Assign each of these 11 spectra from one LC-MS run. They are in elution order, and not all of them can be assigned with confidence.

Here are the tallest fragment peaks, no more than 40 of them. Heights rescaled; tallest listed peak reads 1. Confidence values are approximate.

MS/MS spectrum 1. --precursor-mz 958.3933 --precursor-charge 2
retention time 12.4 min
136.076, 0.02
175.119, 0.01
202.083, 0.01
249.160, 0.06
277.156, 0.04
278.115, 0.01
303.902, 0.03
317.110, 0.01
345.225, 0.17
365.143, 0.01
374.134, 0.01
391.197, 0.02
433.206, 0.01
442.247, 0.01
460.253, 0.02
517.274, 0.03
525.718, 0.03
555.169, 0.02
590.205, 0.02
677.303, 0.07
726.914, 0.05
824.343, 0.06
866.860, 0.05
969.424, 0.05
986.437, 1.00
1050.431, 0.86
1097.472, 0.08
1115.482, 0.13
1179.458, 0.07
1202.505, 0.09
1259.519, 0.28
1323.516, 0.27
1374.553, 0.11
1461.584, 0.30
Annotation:
136.08 → immonium Y
175.12 → y_1
202.08 → int(NS)
249.16 → a_2
277.16 → b_2
278.12 → int(YN)
317.11 → int(NSD)
345.23 → y_3
365.14 → int(YNS)
374.13 → int(NSDG)
391.20 → b_3
460.25 → y_4
517.27 → y_5
525.72 → y_9(2+)
677.30 → y_6
824.34 → y_7
986.44 → y_9-CH4SO
1050.43 → y_9
1115.48 → y_10-CH4SO
1179.46 → y_10
1202.51 → y_11-CH4SO
1323.52 → y_12
1374.55 → y_13-CH4SO
1461.58 → y_14-CH4SO
Potential peptides: {"IYNSDGSEPEM(+15.99)C(+57.02)GN(+0.98)GIR": 0.99}
Bonds covered: 11 of 16

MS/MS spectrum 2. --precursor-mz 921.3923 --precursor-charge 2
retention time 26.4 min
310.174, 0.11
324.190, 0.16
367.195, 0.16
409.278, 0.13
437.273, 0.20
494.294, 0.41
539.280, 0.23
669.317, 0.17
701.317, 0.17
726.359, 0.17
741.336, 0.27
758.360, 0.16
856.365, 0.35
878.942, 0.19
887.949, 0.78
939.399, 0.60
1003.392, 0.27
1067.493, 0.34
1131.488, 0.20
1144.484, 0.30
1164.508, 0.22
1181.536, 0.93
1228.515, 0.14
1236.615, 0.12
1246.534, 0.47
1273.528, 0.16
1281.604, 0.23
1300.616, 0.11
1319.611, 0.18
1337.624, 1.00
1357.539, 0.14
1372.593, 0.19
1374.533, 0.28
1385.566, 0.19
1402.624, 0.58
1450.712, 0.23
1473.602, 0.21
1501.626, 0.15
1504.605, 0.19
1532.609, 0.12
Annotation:
310.17 → y_2
1273.53 → y_10
1372.59 → y_11
1501.63 → y_12
1504.61 → a_13
1532.61 → b_13
Potential peptides: {"NPEEVTNEEYSAFYK with a sodium ion in place of a proton (+21.982 Da) (unlocalised)": 0.40}

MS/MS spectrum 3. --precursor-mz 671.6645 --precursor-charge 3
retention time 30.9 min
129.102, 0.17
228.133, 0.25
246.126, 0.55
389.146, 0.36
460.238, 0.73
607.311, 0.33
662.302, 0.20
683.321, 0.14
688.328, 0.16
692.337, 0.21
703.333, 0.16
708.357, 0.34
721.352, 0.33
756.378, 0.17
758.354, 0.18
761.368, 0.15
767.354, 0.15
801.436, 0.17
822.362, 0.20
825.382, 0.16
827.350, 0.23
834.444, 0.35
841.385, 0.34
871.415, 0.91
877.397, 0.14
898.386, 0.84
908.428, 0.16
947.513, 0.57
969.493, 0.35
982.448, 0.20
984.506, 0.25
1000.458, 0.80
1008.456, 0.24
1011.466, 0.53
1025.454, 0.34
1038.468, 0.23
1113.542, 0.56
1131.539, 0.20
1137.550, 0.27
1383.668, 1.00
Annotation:
129.10 → y_1-H2O
721.35 → b_7
822.36 → y_7
825.38 → b_15(2+)
834.44 → b_8
1008.46 → y_8
Potential peptides: {"AQVHGVELPAWAM(+15.99)QDDVK as its M+3 isotope": 0.75}

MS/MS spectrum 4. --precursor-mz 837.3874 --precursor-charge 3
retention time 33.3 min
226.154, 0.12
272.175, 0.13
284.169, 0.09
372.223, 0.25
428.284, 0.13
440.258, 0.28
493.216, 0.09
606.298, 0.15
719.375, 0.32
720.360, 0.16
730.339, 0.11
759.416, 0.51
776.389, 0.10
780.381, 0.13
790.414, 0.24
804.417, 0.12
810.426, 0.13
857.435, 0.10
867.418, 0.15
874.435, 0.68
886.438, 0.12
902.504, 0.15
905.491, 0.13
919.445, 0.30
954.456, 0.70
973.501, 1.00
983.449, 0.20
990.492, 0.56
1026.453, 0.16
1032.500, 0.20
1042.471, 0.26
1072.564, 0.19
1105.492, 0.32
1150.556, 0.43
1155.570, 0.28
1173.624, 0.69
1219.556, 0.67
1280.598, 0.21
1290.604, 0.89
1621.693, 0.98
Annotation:
272.18 → a_2
284.17 → y_2
720.36 → y_6
867.42 → y_7
954.46 → y_8
1280.60 → y_10
1621.69 → y_13
Potential peptides: {"LWTC(+57.02)TPKPEDYYSFTTYAHK as its M+2 isotope": 0.90}
Bonds covered: 6 of 19

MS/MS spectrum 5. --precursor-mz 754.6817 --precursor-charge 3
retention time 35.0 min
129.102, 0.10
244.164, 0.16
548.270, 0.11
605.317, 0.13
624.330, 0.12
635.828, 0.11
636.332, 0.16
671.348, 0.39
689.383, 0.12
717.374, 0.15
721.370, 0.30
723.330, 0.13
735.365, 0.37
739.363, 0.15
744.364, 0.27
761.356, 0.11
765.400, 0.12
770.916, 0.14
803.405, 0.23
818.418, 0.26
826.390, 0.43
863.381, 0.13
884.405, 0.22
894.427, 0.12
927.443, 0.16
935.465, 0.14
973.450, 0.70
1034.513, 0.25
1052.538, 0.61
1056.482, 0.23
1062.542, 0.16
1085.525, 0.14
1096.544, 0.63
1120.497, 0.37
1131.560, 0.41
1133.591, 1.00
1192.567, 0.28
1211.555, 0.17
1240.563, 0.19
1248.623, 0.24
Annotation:
129.10 → y_1-H2O
624.33 → y_6
739.36 → y_7
826.39 → y_8
884.41 → b_9
973.45 → y_9
1120.50 → y_10
Potential peptides: {"EAQLNEAGAGSIM(+15.99)FSDFGTTAK as its M+1 isotope": 0.85}
Bonds covered: 6 of 21

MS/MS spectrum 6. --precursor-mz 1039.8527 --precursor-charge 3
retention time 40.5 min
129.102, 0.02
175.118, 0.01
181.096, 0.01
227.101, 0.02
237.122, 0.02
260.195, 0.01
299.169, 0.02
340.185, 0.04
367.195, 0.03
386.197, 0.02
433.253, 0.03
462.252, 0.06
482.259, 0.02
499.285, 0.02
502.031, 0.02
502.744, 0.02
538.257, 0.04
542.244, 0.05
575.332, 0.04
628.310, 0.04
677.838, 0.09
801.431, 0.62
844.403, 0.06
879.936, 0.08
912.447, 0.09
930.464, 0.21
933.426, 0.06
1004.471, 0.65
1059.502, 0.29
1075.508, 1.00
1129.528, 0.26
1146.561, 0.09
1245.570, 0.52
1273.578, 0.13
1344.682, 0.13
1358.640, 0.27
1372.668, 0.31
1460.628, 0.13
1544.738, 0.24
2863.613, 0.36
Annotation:
129.10 → y_1-H2O
227.10 → int(EP)
260.20 → y_2
340.19 → int(PEI)
433.25 → b_3
462.25 → y_4
502.74 → b_9(2+)
538.26 → b_10(2+)
542.24 → int(PEISD)
575.33 → y_5
628.31 → b_12-H2O(2+)
677.84 → b_13-H2O(2+)
801.43 → y_7
844.40 → b_16(2+)
879.94 → b_17(2+)
912.45 → y_8-H2O
930.46 → y_8
1004.47 → b_9
1059.50 → y_9
1075.51 → b_10
1245.57 → y_11
1344.68 → a_13
1358.64 → y_12
1372.67 → b_13
1544.74 → y_14
Potential peptides: {"YLRPSGSQDAPTVSLN(+0.98)ALDAEEPEISDLK as its M+1 isotope": 0.85}
Bonds covered: 14 of 28

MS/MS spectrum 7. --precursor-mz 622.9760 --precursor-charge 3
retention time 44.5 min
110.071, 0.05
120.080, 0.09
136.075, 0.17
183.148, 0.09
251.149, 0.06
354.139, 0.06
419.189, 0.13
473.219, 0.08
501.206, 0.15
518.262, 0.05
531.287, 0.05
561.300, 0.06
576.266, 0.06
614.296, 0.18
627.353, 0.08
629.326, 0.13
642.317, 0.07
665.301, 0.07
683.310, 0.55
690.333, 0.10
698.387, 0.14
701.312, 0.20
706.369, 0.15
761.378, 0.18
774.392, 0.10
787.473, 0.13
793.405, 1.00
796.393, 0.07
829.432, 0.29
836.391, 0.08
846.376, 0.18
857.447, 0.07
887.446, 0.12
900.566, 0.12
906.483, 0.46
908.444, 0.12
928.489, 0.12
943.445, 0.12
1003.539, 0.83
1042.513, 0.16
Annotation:
110.07 → immonium H
120.08 → immonium F
136.08 → immonium Y
354.14 → b_3
419.19 → int(SLW(+31.99))
501.21 → b_4
518.26 → int(SLW(+31.99)V)
576.27 → y_4-NH3
614.30 → b_5
629.33 → int(PISLW(+31.99))
683.31 → b_6-H2O
701.31 → b_6
706.37 → y_5
793.41 → y_6
796.39 → b_13(2+)
846.38 → b_7-H2O
906.48 → y_7
943.45 → b_8-H2O
1003.54 → y_8
Potential peptides: {"HSEFISYPISLW(+31.99)VEK": 0.70}

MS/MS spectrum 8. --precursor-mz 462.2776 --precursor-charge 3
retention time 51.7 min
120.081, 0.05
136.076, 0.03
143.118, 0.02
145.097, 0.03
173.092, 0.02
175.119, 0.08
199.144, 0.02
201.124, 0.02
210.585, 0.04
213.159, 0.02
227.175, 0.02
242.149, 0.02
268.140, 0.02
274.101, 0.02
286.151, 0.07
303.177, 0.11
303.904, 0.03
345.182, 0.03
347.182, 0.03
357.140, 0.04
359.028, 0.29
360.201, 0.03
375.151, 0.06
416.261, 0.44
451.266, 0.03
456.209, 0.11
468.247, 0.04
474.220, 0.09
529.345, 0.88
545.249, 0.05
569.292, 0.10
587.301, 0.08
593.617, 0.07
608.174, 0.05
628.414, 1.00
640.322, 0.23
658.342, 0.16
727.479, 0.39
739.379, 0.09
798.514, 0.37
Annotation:
175.12 → y_1
199.14 → int(VV)
213.16 → int(VL)
227.18 → int(IL)
242.15 → int(LQ)
274.10 → int(ASD)
286.15 → y_2-NH3
303.18 → y_2
416.26 → y_3
456.21 → b_5-H2O
474.22 → b_5
529.35 → y_4
569.29 → b_6-H2O
587.30 → b_6
628.41 → y_5
640.32 → b_7-H2O
658.34 → b_7
727.48 → y_6
798.51 → y_7
Potential peptides: {"SASDILAVVLLQR": 0.75}

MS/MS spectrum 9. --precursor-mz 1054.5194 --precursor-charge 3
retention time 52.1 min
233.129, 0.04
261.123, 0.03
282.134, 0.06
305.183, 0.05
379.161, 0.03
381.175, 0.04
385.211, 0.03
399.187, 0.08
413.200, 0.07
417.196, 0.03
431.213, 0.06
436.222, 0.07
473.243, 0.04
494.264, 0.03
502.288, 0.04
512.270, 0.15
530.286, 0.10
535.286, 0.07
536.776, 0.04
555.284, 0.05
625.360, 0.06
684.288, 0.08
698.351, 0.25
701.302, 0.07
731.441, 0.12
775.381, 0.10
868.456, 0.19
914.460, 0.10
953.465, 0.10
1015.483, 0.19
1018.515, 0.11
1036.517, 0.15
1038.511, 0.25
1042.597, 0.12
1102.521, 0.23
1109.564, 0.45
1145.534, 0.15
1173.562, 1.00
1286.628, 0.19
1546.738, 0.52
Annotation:
233.13 → int(PY-CO)
261.12 → int(PY)
305.18 → y_3
399.19 → b_4-H2O
413.20 → int(VDPT)
417.20 → b_4
431.21 → int(DTTI)
436.22 → y_4
502.29 → a_5
512.27 → b_5-H2O
530.29 → b_5
535.29 → y_5
625.36 → b_6-H2O
698.35 → y_6
868.46 → y_8
1015.48 → y_9
1102.52 → y_10
1109.56 → y_11-CH4SO
1173.56 → y_11
1286.63 → y_12
1546.74 → y_14
Potential peptides: {"VDTTILGVDPTTASENPYIASM(+15.99)GIYVMSAK as its M+1 isotope": 0.80, "VDTTILGVDPTTASEN(+0.98)PYIASM(+15.99)GIYVMSAK": 0.10}
The extra dalton could be deamidation or an isotope peak.

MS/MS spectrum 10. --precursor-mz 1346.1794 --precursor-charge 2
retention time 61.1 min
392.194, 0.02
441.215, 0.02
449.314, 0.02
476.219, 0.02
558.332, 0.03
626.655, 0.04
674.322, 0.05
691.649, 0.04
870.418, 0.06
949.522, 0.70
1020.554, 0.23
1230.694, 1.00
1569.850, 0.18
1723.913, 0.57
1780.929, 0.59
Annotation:
392.19 → int(PFF)
558.33 → y_5
949.52 → y_8
1020.55 → y_9
1230.69 → y_11
1569.85 → y_14
1723.91 → y_16
1780.93 → y_17
Potential peptides: {"SFANTGLM(+15.99)AGPGPNQPLAPFFAALQR as its M+2 isotope": 0.70, "SFAN(+0.98)TGLM(+15.99)AGPGPNQPLAPFFAALQR as its M+1 isotope": 0.15}
The extra dalton could be deamidation or an isotope peak.

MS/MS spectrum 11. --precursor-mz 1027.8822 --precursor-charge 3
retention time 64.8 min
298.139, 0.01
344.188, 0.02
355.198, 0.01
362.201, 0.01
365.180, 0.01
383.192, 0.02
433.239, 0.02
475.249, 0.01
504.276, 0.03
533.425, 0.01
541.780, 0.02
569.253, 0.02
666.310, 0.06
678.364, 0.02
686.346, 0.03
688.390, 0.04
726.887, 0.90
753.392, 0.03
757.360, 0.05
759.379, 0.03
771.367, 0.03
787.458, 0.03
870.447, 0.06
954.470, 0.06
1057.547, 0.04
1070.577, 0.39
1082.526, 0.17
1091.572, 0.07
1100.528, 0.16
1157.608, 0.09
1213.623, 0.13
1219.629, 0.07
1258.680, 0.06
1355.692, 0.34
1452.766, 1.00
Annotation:
298.14 → b_3-H2O
344.19 → y_3-H2O
362.20 → y_3
383.19 → int(PPTS)
433.24 → y_4
504.28 → y_5
569.25 → int(PTSPAD)
678.36 → y_14(2+)
686.35 → b_6
688.39 → y_7
726.89 → y_15(2+)
757.36 → b_7
787.46 → y_8
870.45 → b_8
954.47 → b_9-NH3
1070.58 → y_11
1082.53 → b_10-H2O
1100.53 → b_10
1157.61 → y_12
1213.62 → b_11
1258.68 → y_13
1355.69 → y_14
1452.77 → y_15
Potential peptides: {"VSELQEALTELIVSDPPTSPADVLAAAQSK as its M+2 isotope": 0.99}
Bonds covered: 15 of 29

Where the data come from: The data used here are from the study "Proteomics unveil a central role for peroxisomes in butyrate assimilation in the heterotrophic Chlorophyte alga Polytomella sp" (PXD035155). Sampled organism(s): Polytomella sp. SAG 198.80. Digest: trypsin. Measurements were performed with Q Exactive HF as the instrument.